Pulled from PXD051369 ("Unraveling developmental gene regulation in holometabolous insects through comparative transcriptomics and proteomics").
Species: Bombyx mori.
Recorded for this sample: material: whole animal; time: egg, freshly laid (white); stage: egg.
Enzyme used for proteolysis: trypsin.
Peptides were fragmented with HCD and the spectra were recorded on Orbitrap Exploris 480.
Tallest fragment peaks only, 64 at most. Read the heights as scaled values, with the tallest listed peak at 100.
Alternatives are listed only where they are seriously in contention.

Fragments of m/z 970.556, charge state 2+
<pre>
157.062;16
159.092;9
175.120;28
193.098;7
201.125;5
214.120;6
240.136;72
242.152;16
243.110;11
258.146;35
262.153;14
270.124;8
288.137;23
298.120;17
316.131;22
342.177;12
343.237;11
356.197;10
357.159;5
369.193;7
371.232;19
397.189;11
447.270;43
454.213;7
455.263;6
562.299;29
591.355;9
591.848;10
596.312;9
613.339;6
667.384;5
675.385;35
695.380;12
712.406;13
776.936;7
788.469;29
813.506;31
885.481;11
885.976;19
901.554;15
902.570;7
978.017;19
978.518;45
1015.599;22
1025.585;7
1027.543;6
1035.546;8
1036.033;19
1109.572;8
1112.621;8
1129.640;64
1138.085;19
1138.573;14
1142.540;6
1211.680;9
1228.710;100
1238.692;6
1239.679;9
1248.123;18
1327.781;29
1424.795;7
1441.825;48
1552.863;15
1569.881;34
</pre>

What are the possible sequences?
{"GSIIQNVVNNLIIDK[+57.0215]SR": 0.90}

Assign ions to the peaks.
y1 175.120, int SI 201.125, int NV 214.120, b3-H2O 240.136, int IQ 242.152, int QN 243.110, b3 258.146, y2 262.153, int QNV 342.177, a4 343.237, int IQN 356.197, b4 371.232, y3 447.270, int IQNV 455.263, y4 562.299, b6-NH3 596.312, b6 613.339, y5 675.385, b7-NH3 695.380, b7 712.406, y13-NH3^2+ 776.936, y6 788.469, y7 901.554, y8 1015.599, y9-NH3 1112.621, y9 1129.640, y10-NH3 1211.680, y10 1228.710, y11 1327.781, y12-NH3 1424.795, y12 1441.825, y13-NH3 1552.863, y13 1569.881

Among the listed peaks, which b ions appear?
b3, b4, b6 and b7.

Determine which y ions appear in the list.
y1, y2, y3, y4, y5, y6, y7, y8, y9, y10, y11, y12 and y13.

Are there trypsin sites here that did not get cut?
Missed cleavages: none.